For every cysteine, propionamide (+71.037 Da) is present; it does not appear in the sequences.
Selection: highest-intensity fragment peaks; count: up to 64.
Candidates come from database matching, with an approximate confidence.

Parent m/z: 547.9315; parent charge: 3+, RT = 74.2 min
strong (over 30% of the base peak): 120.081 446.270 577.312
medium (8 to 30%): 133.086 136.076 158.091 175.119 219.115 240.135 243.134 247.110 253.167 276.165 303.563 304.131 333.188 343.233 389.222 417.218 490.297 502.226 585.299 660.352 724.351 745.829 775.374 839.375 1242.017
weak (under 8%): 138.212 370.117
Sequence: M[Oxidation]VGIPAAFDM[Oxidation]MLTGR
Estimated probability: 95%
Other contenders: none
Modified residues: oxidation on M1 and oxidation on M10 | Chemical formula: C70H116N18O21S3 | Theoretical neutral mass: 1640.7725 Da | Error: +0.1 ppm | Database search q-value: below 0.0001 | Taxon: Bos taurus | Measured neutral mass: 1640.773 Da
Peak assignments: imm F = 120.081; y1-17 = 158.091; y1 = 175.119; a2 = 219.115; b3-64 = 240.135; b2 = 247.110; b3 = 304.131; y3 = 333.188; a4 = 389.222; b4 = 417.218; y4 = 446.270; int(PAAFD) = 502.226; y5 = 577.312; b6 = 585.299; y6-64 = 660.352; y6 = 724.351; y7-64 = 775.374; y7 = 839.375

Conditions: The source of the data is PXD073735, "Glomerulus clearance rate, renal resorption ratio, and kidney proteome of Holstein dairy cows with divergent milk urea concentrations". Organism(s): Bos taurus. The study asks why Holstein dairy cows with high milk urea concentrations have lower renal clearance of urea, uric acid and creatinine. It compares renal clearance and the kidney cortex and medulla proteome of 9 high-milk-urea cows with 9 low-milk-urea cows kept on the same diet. Conditions of this sample: strain: German Holstein; material: kidney cortex and medulla; medium: total mixed ration, 15% crude protein. Proteins were proteolysed with trypsin. The instrument was Q Exactive HF.